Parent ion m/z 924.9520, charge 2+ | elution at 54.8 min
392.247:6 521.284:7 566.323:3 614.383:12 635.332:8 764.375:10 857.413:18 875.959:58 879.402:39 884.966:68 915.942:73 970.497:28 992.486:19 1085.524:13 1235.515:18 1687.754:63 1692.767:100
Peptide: [TMTpro]-SENEDIY[Phospho]YK[TMTpro]
ID confidence: 0.99
Chemical formula: C67[13C]14H124N13[15N]4O29P; Cleavages seen: 7 of 8; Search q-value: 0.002; Source protein: Adhesion G protein-coupled receptor L2 (ADGRL2, O95490); Species: Homo sapiens; Stretches of unproven order: Y8-K9
Fragment matches:
m/z 915.942: parent-H2O++
m/z 875.959: parent-H3PO4++
m/z 879.402: b5+
m/z 970.497: y4+
m/z 992.486: b6+
m/z 857.413: y3+
m/z 1235.515: b7+
m/z 1085.524: y5+
m/z 614.383: y2+
m/z 764.375: b4+
m/z 635.332: b3+
m/z 521.284: b2+
m/z 392.247: b1+

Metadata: Source species: Homo sapiens. Conditions of this sample: strain: NCI-H358; material: cells; mixed: parental and AMG510-resistant cells, untreated or AMG510-treated, 3 replicates each. The protease used was trypsin. Acquired on Q Exactive.